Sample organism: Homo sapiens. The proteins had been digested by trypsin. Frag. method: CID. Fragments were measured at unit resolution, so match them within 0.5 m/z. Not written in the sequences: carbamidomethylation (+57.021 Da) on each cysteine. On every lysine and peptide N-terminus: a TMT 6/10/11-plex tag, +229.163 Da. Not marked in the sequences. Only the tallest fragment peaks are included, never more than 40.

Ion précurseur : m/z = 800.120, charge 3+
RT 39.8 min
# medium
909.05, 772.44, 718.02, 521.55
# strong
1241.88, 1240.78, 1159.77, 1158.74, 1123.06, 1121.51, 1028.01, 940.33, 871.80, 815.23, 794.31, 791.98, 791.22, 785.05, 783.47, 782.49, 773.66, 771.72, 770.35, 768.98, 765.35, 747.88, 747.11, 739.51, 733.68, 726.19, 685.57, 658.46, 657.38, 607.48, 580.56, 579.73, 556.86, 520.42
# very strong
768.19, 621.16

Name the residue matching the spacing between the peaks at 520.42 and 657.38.
Observed 136.96, residue mass 137.06, matched to histidine (H).

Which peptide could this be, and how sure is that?
DKQPNAQPQYLHGSK [0.99]

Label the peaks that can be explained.
621.16 (b7^2) | 657.38 (y4) | 871.80 (b11^2) | 1158.74 (y8) | 1240.78 (b7) | 520.42 (y3) | 815.23 (b10^2) | 1159.77 (y8 M+1) | 1241.88 (b7 M+1) | 940.33 (b12^2) | 733.68 (b9^2) | 685.57 (y14^3 or b2-17) | 556.86 (b6^2) | 794.31 (precursor-18^3) | 658.46 (y4 M+1) | 1028.01 (y14^2) | 785.05 (y12^2)

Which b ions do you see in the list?
b6, b7, b9, b10, b11 and b12.

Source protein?
Cytoplasmic FMR1-interacting protein 1 (CYFIP1, Q7L576), residues 878 to 892.

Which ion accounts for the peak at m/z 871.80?
For m/z 871.80, the assignment is b11^2: the first 11 residues (DKQPNAQPQYL), charge 2+.